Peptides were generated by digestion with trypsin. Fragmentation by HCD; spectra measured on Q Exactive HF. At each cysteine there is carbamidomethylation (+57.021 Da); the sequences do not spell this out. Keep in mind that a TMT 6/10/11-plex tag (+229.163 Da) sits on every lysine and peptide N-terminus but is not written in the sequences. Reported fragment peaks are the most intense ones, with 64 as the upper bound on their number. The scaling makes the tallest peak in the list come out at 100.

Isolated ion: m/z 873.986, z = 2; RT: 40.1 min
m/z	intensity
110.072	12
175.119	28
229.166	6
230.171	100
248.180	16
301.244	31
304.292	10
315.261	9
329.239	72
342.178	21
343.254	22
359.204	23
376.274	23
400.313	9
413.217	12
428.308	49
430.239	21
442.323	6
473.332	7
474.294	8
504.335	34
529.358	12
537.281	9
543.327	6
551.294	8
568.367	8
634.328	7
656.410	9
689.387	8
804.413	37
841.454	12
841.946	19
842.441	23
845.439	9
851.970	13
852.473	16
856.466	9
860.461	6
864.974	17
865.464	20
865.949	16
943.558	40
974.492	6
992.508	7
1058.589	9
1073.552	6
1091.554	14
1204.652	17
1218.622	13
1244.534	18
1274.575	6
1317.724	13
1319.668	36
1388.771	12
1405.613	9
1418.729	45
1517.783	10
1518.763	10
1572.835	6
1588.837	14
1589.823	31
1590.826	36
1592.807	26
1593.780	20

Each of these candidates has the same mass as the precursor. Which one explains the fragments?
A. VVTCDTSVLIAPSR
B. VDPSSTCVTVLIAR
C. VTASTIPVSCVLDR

A (VVTCDTSVLIAPSR). The number of matched b and y ions is 21 for A, 4 for B and 4 for C.

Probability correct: 99%
Ions assigned: 175.119 is y1 | 230.171 is tag ion | 301.244 is a1 | 329.239 is b1 | 342.178 is y3-NH3 | 359.204 is y3 | 400.313 is a2 | 413.217 is y4-NH3 | 428.308 is b2 | 430.239 is y4 | 529.358 is b3 | 543.327 is y5 | 656.410 is y6 | 689.387 is b4 | 804.413 is b5 | 864.974 is parent-H2O^2 | 865.464 is parent-NH3^2 | 943.558 is y9 | 974.492 is b7-H2O | 992.508 is b7 | 1058.589 is y10 | 1073.552 is b8-H2O | 1091.554 is b8 | 1204.652 is b9 | 1218.622 is y11 | 1317.724 is b10 | 1319.668 is y12 | 1388.771 is b11 | 1418.729 is y13 | 1572.835 is b13